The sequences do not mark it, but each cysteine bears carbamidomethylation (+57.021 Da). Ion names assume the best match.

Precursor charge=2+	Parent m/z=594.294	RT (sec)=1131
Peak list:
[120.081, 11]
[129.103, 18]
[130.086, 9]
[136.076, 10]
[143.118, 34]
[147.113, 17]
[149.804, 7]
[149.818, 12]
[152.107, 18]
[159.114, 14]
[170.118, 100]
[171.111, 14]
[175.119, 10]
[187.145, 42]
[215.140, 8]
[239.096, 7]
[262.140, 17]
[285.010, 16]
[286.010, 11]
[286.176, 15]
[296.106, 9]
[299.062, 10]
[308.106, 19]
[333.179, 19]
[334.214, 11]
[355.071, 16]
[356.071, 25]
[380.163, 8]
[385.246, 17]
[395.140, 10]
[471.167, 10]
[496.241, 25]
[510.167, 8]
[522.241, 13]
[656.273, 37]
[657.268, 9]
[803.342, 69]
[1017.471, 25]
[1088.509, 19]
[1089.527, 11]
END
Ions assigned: y6 803.342 | y5 656.273 | a2 143.118 | y7 1017.471 | y4 496.241 | internal FC 308.106 | y8 1088.509 | y3 333.179 | y1-H2O 129.103 | b3 385.246 | y2 262.140 | y1 147.113 | internal AK[hydroxyisobutyryl] 286.176 | b2 171.111 | internal K[hydroxyisobutyryl]FC 522.241 | F immonium 120.081 | Y immonium 136.076 | internal CYA 395.140 | internal FCY 471.167 | y1-NH3 130.086 | internal CYAD 510.167
Likeliest peptide: VAK[hydroxyisobutyryl]FCYADK (0.90)
Modified residues: hydroxyisobutyrylation on K3
Chemical formula: C54H82N12O16S
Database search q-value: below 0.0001
Precursor neutral mass: 1186.573 Da

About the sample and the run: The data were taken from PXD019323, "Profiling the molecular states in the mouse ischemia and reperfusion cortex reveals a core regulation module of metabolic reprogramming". Taxonomy: Mus musculus. Protease for the digest: trypsin. Setup: Q Exactive Plus, HCD.